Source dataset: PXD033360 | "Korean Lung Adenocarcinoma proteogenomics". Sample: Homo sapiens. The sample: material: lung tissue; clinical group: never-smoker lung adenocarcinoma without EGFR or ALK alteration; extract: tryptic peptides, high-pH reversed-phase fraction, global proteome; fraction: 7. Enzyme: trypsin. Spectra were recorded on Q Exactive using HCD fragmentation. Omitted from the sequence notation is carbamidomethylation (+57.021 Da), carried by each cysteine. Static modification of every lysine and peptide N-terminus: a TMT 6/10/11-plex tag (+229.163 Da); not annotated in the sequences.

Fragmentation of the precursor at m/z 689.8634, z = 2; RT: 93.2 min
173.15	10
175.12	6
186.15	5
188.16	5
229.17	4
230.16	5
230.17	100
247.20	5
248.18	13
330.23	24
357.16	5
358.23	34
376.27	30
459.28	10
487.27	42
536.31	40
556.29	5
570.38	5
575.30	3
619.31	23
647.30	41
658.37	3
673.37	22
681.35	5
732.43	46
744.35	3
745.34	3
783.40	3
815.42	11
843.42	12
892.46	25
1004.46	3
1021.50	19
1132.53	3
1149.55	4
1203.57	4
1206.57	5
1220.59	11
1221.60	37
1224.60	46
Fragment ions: y1 (376.27), y2 (536.31), y4 (732.43), y5 (892.46), y6 (1021.50), b1 (358.23), b2 (487.27), b3 (647.30), b4 (744.35), b5 (843.42), a1 (330.23), a2 (459.28), a3 (619.31), a5 (815.42), precursor-NH3(2+) (681.35), internal-CPV (357.16), tag ion (230.17)
Putative IDs: {"QECPVCK": "99%"}
Molecular formula: C52[13C]8H101N13[15N]2O17S2 | Precursor mass error: -2.0 ppm | Protein match: E3 ubiquitin-protein ligase RNF5 (RNF5, Q99942) | Neutral mass: 1377.712 Da | Order not shown by the fragments: none